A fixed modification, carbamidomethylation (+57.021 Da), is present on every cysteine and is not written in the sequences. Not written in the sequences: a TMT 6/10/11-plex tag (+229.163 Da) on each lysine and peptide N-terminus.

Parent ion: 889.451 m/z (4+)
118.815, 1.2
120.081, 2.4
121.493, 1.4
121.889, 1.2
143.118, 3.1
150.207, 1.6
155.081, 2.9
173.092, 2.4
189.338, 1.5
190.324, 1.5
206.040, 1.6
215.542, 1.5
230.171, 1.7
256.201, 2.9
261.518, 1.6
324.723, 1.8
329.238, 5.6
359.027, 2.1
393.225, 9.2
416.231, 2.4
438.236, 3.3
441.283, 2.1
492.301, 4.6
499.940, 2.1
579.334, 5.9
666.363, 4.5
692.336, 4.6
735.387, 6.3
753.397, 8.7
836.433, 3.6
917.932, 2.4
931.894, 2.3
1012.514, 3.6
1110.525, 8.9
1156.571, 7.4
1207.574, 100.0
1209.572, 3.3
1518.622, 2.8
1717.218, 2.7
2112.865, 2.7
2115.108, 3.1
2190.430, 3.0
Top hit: VYSSSTTGSGPGLADGADLLGVLPPGTYPSDFAR 0.90
Calculated mass: 3553.7779 Da
Bond coverage: 11 of 33
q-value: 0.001
Source protein: Netrin receptor UNC5B (UNC5B, Q8IZJ1)
Position in protein: 484-517
Precursor neutral mass: 3553.775 Da
Residues the ladder does not order: T6-G8, S9-G10, P11-L23, P25-Y28, P29-D31, F32-R34
Identified fragments:
* 393.225 = y_3
* 692.336 = y_6
* 1110.525 = y_10
* 1207.574 = y_11
* 329.238 = b_1
* 492.301 = b_2
* 579.334 = b_3
* 666.363 = b_4
* 753.397 = b_5
* 1012.514 = b_8
* 1156.571 = b_10
* 735.387 = b_5-H2O
* 836.433 = b_6-H2O
* 155.081 = int(GP)
* 120.081 = immonium F
* 230.171 = whole tag

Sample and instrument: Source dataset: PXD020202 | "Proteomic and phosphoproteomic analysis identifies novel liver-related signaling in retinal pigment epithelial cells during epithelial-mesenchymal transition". The sample was sourced from Homo sapiens. Recorded for this sample: strain: hiPSC-derived retinal pigment epithelium (from IMR-90 fibroblast iPSCs); material: cells. Protease used: trypsin. The peptides were measured on Q Exactive. Fragment peaks have been charge-reduced to 1+ wherever their charge could be determined.